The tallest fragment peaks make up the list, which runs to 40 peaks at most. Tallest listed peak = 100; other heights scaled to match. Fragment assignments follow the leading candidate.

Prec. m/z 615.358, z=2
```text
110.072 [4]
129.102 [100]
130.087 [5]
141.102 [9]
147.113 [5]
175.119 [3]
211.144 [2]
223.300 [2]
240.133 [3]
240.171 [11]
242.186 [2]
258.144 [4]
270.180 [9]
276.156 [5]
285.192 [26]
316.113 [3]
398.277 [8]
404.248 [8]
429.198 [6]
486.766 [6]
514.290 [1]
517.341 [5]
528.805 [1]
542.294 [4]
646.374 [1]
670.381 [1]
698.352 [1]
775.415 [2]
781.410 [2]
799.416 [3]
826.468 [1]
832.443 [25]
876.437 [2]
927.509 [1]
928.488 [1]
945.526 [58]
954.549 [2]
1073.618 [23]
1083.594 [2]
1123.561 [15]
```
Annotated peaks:
147.113 → y1
276.156 → y2
404.248 → y3
517.341 → y4
646.374 → y5
775.415 → y6
832.443 → y7
945.526 → y8
1073.618 → y9
285.192 → b2
398.277 → b3
826.468 → b7
954.549 → b8
1083.594 → b9
130.087 → y1-NH3
258.144 → y2-H2O
927.509 → y8-H2O
928.488 → y8-NH3
528.805 → y9-NH3++
129.102 → a1
242.186 → int(KL)
316.113 → int(GEE)
429.198 → int(LGEE)
Call: [Carbamidomethyl]-VKLGEEIKEK
Confidence: 80%

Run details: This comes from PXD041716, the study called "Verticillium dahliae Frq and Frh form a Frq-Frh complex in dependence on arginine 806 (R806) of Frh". Sample origin: Verticillium dahliae JR2. Sample conditions: strain: JR2; material: mycelium; medium: simulated xylem medium; time: 2 days; extract: GFP pull-down eluate. For digestion, trypsin was used. The peptides were measured on Q Exactive HF. Fragments with a clear isotope pattern were recalculated as singly charged ions.